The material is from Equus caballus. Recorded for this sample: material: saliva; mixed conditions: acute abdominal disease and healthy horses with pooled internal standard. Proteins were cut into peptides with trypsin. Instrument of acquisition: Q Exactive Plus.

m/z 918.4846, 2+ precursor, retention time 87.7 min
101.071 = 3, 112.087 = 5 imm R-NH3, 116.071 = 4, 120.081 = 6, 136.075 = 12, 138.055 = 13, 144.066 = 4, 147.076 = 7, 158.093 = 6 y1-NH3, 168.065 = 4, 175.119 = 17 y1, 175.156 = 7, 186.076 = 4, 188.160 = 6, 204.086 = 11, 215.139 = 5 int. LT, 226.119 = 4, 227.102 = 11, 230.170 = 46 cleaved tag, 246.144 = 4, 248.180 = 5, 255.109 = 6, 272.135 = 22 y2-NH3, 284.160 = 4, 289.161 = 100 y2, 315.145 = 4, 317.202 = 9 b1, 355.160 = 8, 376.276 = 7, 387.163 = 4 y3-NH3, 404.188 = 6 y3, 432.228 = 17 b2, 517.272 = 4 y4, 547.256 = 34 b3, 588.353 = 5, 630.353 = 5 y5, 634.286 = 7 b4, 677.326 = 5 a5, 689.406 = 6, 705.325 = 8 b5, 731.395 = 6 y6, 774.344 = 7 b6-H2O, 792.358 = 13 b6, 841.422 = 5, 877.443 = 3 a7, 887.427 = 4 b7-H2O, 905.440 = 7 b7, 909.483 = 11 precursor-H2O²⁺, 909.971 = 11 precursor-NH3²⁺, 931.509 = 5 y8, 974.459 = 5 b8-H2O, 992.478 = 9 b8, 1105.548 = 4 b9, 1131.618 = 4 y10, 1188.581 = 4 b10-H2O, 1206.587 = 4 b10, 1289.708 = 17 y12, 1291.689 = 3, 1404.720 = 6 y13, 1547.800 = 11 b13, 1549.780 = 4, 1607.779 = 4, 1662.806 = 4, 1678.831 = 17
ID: [+229.1629]-SDDSASISLTLLDNR [secure]
PTMs: a TMT 6/10/11-plex tag on the N-terminus | Bond coverage: 14 of 14 | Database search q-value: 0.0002 | Measured neutral mass: 1834.955 Da | Specificity: one end was not made by the enzyme | Order not shown by the fragments: none